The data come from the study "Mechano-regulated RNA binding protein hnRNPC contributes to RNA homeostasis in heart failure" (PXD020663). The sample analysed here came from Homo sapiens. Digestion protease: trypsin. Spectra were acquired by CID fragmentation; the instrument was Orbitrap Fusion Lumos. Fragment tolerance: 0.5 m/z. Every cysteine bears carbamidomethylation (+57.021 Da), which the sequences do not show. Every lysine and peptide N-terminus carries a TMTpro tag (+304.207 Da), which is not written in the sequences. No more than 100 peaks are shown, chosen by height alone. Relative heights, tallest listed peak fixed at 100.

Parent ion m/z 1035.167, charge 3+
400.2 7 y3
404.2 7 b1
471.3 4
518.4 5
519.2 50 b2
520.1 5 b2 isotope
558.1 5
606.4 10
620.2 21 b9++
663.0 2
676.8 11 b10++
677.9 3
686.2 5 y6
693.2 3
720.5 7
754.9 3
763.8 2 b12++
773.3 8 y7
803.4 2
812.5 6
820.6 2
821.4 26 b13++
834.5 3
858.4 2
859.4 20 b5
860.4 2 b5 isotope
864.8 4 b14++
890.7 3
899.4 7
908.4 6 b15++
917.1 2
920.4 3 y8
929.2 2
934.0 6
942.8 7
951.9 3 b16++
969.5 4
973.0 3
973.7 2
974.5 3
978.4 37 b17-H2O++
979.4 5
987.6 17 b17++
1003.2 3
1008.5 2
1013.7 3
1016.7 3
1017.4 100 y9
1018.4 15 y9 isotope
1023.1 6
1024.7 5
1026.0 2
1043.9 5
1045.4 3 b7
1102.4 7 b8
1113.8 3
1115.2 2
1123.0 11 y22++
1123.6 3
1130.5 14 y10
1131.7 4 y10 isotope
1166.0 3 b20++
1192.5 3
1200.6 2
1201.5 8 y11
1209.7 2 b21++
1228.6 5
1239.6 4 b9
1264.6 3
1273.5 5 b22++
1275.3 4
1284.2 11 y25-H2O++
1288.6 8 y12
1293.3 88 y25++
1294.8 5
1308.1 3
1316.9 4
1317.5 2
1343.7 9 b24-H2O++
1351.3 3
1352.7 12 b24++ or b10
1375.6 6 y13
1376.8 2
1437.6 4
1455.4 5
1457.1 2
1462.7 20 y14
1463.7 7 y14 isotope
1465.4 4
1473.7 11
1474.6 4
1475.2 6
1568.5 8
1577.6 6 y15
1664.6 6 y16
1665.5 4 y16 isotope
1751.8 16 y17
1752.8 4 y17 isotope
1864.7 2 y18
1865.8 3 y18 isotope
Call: VDPQDGEGHLSSDSSSALPFSQSAPQR 99%
PTMs: only the fixed ones | Formula: C124[13C]7H204N36[15N]2O49 | Bond coverage: 20 of 26 | Organism: Homo sapiens | Neutral mass: 3102.479 Da | Order not shown by the fragments: P3-D5, G6-E7, S23-A24, P25-R27